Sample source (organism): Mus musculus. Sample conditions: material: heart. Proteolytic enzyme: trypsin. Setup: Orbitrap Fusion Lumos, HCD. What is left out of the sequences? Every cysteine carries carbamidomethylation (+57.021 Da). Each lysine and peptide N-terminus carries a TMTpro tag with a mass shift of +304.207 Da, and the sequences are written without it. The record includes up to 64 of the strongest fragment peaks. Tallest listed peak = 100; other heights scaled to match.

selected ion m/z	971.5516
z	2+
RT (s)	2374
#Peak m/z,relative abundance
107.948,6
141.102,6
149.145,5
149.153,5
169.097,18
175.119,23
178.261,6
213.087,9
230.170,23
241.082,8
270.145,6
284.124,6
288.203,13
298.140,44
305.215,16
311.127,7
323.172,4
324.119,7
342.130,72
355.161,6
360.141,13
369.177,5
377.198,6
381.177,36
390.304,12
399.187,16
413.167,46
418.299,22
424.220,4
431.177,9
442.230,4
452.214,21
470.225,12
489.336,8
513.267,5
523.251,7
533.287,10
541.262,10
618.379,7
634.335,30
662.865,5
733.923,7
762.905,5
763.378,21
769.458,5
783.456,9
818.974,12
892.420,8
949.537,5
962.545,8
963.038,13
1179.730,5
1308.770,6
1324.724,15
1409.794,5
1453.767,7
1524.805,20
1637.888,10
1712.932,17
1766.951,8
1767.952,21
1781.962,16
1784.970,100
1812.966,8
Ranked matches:
* LAEKEETGVAMR, firm
Mods: only the fixed ones
Chemical formula: C71[13C]14H146N18[15N]4O26S
Share of listed intensity explained: 39%
From protein: Protein-glutamine gamma-glutamyltransferase 2 (Tgm2, P21981)
Location: 465-476
Observed mass: 1941.089 Da
Residues the ladder does not order: none
Annotation: 175.119 y1, 305.215 tag ion, 342.130 int EET-H2O, 360.141 int EET, 377.198 y3, 390.304 a1, 418.299 b1, 489.336 b2, 533.287 y5, 618.379 b3, 634.335 y6, 662.865 y9++, 733.923 b8++, 762.905 y11++, 763.378 y7, 783.456 b9++, 818.974 b10++, 892.420 y8, 962.545 parent-H2O++, 963.038 parent-NH3++, 1179.730 b5, 1308.770 b6, 1324.724 y9, 1453.767 y10, 1524.805 y11